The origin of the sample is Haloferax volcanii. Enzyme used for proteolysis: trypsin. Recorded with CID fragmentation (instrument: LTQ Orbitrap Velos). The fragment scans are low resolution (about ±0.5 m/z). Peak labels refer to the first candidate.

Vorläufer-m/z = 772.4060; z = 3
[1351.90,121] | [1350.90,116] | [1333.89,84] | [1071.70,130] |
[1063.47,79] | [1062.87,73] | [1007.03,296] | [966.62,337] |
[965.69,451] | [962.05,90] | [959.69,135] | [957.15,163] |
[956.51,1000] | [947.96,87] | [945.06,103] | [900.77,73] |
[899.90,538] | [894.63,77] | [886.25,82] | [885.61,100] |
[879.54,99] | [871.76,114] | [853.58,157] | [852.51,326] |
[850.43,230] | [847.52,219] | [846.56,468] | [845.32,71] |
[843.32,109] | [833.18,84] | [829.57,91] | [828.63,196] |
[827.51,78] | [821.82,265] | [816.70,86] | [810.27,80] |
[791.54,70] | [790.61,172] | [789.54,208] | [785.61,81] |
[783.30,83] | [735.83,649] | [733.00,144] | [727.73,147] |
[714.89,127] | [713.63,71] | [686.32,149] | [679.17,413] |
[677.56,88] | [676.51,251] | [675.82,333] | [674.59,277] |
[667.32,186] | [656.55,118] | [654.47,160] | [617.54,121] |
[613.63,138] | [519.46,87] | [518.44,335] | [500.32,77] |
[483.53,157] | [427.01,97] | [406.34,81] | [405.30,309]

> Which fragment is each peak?
b18++ 956.51 | b13++ 735.83 | b17++ 899.90 | y8 846.56 | b9 965.69 | b12++ 679.17 | b9 isotope 966.62 | y4 518.44 | y12++ 675.82 | b8 852.51 | y3 405.30 | y6 674.59 | b15++ 821.82 | y8 isotope 847.52 | y7 789.54 | b6 654.47 | b8 isotope 853.58 | b9++ 483.53 | b11++ 613.63 | y9 959.69 | y5 617.54 | y12 isotope 1351.90 | y12 1350.90 | b8++ 427.01 | y4 isotope 519.46 | y3 isotope 406.34 | y4-H2O 500.32

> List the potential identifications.
DRPDAVVVLPYMLGDGVLTER
Assignment confidence: 99%
Runners-up: none close

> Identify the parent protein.
NAD(P)H-dependent oxidoreductase subunit E (JK351_03005, A0A8T5CJ66), residues 197 to 217.

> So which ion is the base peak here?
The ion b18++ accounts for m/z 956.51: the first 18 residues (DRPDAVVVLPYMLGDGVL), charge 2+.

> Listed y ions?
y3, y4, y5, y6, y7, y8, y9 and y12.